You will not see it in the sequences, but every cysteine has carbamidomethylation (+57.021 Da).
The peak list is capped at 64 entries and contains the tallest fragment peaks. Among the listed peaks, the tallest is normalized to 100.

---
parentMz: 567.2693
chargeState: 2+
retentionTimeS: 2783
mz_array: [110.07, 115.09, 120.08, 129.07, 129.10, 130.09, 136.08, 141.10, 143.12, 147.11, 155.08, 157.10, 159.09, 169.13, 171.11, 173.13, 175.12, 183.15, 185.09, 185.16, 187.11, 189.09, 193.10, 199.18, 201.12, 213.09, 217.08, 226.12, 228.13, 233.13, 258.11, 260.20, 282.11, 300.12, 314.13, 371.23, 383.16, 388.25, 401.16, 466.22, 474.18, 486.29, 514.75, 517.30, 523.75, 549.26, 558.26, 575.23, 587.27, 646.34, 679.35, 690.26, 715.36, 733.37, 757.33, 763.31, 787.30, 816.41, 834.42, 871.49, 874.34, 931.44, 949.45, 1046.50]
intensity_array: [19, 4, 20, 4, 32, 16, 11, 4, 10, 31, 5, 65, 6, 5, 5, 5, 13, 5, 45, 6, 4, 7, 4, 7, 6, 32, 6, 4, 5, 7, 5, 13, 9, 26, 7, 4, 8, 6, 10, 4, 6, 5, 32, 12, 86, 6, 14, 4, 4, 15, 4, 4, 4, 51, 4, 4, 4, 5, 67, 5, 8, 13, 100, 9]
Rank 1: SPDTSEEQIK
Estimated confidence: 99%
Theoretical neutral mass: 1132.5248 Da | Precursor mass error: -0.7 ppm | Backbone bonds with an ion: 9 of 9 | Observed mass: 1132.524 Da | Peptide ends: one end was not made by the enzyme | Residues the ladder does not order: none
Interpreted peaks: y8 at 949.45; y9^2 at 523.75; y7 at 834.42; a2 at 157.10; y6 at 733.37; b2 at 185.09; int PD at 213.09; y9-H2O^2 at 514.75; y1-H2O at 129.10; y1 at 147.11; b3 at 300.12; y1-NH3 at 130.09; y5 at 646.34; precursor-H2O^2 at 558.26; y8-H2O at 931.44; y2 at 260.20; y4 at 517.30; b4 at 401.16; b3-H2O at 282.11; y9 at 1046.50; b4-H2O at 383.16; b8 at 874.34; int PDT at 314.13; int TS at 189.09; int DT at 217.08; y3 at 388.25; int SEEQ at 474.18; y7-H2O at 816.41; int EQ at 258.11; y8-H2O^2 at 466.22; y6-H2O at 715.36; y3-NH3 at 371.23

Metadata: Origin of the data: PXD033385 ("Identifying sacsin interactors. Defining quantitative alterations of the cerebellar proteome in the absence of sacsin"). Species listed for the study: Homo sapiens and Mus musculus. Recorded for this sample: strain: C57BL/6; material: cerebellum; genotype: Sacs knockout; extract: whole tissue lysate (8 M urea); method: Orbitrap Exploris 480. The peptides result from digestion with trypsin. The fragments were produced by HCD.